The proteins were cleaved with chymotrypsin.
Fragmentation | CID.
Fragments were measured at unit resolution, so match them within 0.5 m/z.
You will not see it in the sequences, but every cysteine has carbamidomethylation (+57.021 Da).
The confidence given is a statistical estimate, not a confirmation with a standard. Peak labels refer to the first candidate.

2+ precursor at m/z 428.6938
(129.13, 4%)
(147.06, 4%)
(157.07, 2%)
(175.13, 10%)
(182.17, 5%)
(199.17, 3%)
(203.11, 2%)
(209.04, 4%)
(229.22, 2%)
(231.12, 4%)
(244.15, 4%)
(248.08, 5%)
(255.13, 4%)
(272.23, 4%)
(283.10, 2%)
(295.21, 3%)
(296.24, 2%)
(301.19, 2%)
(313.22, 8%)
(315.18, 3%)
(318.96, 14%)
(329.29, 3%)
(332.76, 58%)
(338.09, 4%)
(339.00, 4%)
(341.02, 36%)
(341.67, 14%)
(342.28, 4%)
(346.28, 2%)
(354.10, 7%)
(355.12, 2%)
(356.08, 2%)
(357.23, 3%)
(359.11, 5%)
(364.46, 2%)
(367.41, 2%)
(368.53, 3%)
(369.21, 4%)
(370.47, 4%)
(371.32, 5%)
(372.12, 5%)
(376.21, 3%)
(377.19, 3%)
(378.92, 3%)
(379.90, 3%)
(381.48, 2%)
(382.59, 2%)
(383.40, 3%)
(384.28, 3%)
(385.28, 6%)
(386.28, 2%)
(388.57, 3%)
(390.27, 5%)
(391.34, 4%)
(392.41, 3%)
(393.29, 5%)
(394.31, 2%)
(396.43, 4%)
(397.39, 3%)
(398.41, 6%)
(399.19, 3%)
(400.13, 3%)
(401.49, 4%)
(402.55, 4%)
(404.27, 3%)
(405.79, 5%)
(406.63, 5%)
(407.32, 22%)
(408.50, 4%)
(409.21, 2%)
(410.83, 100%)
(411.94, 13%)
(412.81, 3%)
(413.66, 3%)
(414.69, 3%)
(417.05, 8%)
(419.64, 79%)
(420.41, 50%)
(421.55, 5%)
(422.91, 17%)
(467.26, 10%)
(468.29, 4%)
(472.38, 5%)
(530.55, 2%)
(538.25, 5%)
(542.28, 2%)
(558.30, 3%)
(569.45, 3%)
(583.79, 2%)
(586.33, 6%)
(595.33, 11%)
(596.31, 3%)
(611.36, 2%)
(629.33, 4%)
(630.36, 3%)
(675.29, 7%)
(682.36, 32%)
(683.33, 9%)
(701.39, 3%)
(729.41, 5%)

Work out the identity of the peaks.
y(1) +Y at 182.17, y(3) +ER at 467.26, y(4) +A at 538.25, y(5) +G at 595.33, y(6) +S at 682.36, y(6)++ at 341.67, b(2) +SS at 175.13, b(5) +SGA at 390.27, b(7) +ER at 675.29, y(6)-H2O++ at 332.76, b(2)-H2O at 157.07, b(3)-H2O at 244.15, b(4)-H2O at 301.19, parent-H2O++ at 419.64, y(3) iso1 at 468.29, y(5) iso1 at 596.31, y(6) iso1 at 683.33

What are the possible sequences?
SSSGAERY
Assignment confidence: 99%
Alternatives: n/a

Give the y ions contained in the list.
y1, y3, y4, y5 and y6.

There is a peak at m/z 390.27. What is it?
What appears at m/z 390.27 is b(5), namely the first 5 residues (SSSGA), charge 1+.

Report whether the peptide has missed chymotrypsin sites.
No site was missed.

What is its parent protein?
Immunoglobulin lambda variable 4-69 (IGLV4-69, A0A075B6H9), residues 89 to 96.